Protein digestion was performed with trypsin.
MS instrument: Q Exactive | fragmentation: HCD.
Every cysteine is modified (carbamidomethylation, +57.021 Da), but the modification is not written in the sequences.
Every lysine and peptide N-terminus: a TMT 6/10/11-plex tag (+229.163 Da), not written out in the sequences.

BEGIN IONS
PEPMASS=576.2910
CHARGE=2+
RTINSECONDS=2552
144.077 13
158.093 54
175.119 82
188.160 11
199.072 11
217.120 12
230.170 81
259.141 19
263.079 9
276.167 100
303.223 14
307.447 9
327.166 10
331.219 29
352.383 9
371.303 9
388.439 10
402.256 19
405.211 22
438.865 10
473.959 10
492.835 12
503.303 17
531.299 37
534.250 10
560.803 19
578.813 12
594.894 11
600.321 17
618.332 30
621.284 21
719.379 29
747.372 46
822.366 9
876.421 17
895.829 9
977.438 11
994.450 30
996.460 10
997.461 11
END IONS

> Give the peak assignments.
158.093 y1-NH3
175.119 y1
230.170 cleaved tag
259.141 y2-NH3
276.167 y2
303.223 a1
331.219 b1
402.256 b2
405.211 y3
503.303 a3
531.299 b3
534.250 y4
600.321 b4-H2O
618.332 b4
621.284 y5
719.379 a5
747.372 b5
876.421 b6

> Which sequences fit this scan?
  TAQ[Deamidated]SEETR	99%

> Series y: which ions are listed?
y1, y2, y3, y4 and y5.

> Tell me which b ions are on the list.
b1, b2, b3, b4, b5 and b6.

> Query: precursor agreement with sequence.
From the calculated m/z, 576.2907, an error of +0.5 ppm follows.

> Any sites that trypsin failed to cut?
The peptide contains none.